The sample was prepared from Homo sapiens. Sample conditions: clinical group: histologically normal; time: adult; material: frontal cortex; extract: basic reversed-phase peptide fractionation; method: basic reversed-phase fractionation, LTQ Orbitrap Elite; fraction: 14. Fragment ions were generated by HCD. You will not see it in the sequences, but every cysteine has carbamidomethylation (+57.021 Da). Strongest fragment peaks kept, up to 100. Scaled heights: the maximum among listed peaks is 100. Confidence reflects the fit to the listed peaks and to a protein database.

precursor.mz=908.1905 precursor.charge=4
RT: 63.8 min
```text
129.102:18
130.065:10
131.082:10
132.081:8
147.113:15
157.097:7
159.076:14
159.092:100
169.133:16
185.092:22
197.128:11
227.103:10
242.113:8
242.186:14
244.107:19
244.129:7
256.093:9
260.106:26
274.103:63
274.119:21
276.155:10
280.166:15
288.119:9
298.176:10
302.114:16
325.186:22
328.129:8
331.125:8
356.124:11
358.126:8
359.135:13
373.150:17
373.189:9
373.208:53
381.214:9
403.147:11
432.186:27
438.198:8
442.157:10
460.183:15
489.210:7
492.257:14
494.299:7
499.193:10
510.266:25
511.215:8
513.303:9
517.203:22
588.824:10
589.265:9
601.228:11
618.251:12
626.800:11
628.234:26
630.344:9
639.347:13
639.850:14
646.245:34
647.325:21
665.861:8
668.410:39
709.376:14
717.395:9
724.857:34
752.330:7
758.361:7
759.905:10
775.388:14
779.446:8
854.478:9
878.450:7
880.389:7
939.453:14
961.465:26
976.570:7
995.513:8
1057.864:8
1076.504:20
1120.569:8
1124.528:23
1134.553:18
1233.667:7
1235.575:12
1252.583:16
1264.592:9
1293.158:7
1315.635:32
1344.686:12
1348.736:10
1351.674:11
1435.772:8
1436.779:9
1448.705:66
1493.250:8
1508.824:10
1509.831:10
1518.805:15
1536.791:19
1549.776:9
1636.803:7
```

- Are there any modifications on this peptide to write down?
  No, there is none to report.

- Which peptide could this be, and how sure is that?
  TGDWGEPSITLRPPNEATASTPVQYWQHHPEK - 0.99

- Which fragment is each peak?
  [(129.102, "y(1)-H2O"), (131.082, "a(2)"), (147.113, "y(1)"), (157.097, "int(PS-CO)"), (159.076, "b(2)"), (159.092, "immonium W"), (169.133, "int(PV-CO)"), (185.092, "int(PS)"), (197.128, "int(PV)"), (227.103, "int(EP)"), (244.107, "int(WG)"), (244.129, "int(ATA)"), (256.093, "b(3)-H2O"), (274.103, "b(3)"), (274.119, "int(DW-CO)"), (276.155, "y(2)"), (280.166, "int(PSI-H2O)"), (298.176, "int(PSI)"), (302.114, "int(DW)"), (325.186, "int(PVQ)"), (359.135, "int(GDW)"), (373.150, "int(WGE)"), (373.208, "y(3)"), (432.186, "a(4)"), (438.198, "int(PPNE)"), (460.183, "b(4)"), (489.210, "a(5)"), (492.257, "y(4)-H2O"), (499.193, "b(5)-H2O"), (510.266, "y(4)"), (517.203, "b(5)"), (589.265, "int(WQHH)"), (618.251, "a(6)"), (626.800, "y(9)++"), (628.234, "b(6)-H2O"), (646.245, "b(6)"), (647.325, "y(5)"), (668.410, "int(PSITLR)"), (724.857, "y(11)++"), (758.361, "y(6)-NH3"), (775.388, "y(6)"), (961.465, "y(7)"), (995.513, "y(26)+++"), (1124.528, "y(8)"), (1252.583, "y(9)"), (1448.705, "y(11)"), (1636.803, "y(13)")]

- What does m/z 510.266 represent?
  The ion y(4) gives the peak at m/z 510.266; it corresponds to the last 4 residues (HPEK), charge 1+.

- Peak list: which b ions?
  b2, b3, b4, b5 and b6.

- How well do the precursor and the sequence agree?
  Using the theoretical m/z of 908.1907, one obtains an error of -0.2 ppm.